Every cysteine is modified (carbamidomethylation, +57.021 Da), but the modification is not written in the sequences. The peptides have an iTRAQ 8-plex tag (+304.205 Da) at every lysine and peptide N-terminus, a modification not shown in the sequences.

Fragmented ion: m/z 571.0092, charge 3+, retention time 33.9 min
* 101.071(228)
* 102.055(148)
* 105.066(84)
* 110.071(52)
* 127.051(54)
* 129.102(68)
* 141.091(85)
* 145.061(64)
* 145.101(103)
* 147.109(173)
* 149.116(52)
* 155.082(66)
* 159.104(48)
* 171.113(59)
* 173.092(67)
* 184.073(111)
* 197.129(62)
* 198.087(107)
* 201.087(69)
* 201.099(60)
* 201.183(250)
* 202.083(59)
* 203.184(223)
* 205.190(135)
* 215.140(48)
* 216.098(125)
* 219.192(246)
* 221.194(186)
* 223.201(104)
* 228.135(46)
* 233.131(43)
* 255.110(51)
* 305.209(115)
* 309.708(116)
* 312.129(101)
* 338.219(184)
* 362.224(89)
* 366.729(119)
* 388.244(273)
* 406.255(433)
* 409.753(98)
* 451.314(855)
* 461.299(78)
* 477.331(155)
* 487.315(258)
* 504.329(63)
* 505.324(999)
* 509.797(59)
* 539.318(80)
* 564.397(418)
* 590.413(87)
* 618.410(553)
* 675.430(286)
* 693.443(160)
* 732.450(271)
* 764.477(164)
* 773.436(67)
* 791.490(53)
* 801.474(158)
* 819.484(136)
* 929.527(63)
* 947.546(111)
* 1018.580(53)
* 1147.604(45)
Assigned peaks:
y1 +K 451.31
y2 +L 564.40
y3 +E 693.44
y4 +A 764.48
b1 +T 406.26
b2 +V 505.32
b3 +I 618.41
b4 +G 675.43
b5 +G 732.45
b6 +S 819.48
b7 +Q 947.55
b8 +A 1018.58
b9 +E 1147.60
y3-H2O^2 338.22
y7-H2O^2 509.80
b2-H2O 487.32
b6-H2O 801.47
b7-H2O 929.53
a2 477.33
a3 590.41
a6 791.49
GS-H2O internal 127.05
GS internal 145.06
IG internal 171.11
AE-CO internal 173.09
SQ-H2O internal 198.09
AE internal 201.09
GGS internal 202.08
SQ internal 216.10
Q immonium 101.07
E immonium 102.06
cleaved tag 305.21
Match: TVIGGSQAELK, probability 99%
Molecular formula: C61[13C]14H131N19[15N]2O23 | Monoisotopic mass: 1710.0137 Da | Share of listed intensity explained: 66% | Backbone bonds with an ion: 10 of 10 | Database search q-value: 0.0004 | Source protein: E3 ubiquitin-protein ligase RNF181 (RNF181, A0A452DXF6) | Measured neutral mass: 1710.006 Da | Order taken from the database: none

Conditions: Derived from Capra hircus. Recorded for this sample: strain: Anhui white goat; material: ovary; itraq mix: prepubertal and pubertal ovaries. Enzyme used for proteolysis: trypsin. Data were collected on Q Exactive HF.